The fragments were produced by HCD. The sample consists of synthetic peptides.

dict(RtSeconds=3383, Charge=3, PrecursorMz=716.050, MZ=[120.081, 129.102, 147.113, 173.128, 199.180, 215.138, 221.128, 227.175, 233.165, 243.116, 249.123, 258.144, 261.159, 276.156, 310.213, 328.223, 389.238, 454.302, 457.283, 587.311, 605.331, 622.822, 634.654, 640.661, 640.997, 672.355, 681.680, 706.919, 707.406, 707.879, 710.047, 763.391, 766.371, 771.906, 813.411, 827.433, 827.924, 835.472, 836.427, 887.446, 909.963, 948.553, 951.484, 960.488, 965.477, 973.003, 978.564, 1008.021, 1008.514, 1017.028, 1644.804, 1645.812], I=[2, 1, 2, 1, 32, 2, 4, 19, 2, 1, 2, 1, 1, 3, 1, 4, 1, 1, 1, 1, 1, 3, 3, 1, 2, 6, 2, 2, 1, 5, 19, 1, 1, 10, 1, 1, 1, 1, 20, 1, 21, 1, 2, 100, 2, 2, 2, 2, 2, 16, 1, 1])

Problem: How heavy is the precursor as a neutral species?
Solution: Taking the proton mass 1.00728 off the m/z and then multiplying by 3 gives 2145.128 Da.

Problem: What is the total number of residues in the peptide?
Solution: Peptide length = 18 residues.

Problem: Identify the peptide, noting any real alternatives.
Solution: ILTFEQAVARGFFNYIEK
Posterior probability: 99%

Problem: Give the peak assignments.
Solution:
mz,ion
960.49,y7
199.18,a2
909.96,y15++
836.43,y14++
710.05,parent-H2O+++
227.18,b2
1017.03,y17++
771.91,y13++
672.36,y11++
707.88,y12++
328.22,b3
221.13,internal TF-CO
276.16,y2
622.82,y10++
951.48,y16-H2O++
1008.51,y17-NH3++
641.00,y16+++ iso1
249.12,internal TF
215.14,internal LT
120.08,imm(F)
147.11,y1
1008.02,y17-H2O++
389.24,y3
640.66,y16+++
310.21,b3-H2O
258.14,y2-H2O
129.10,y1-H2O
763.39,y13-NH3++
587.31,y9++
813.41,y6
457.28,b4-H2O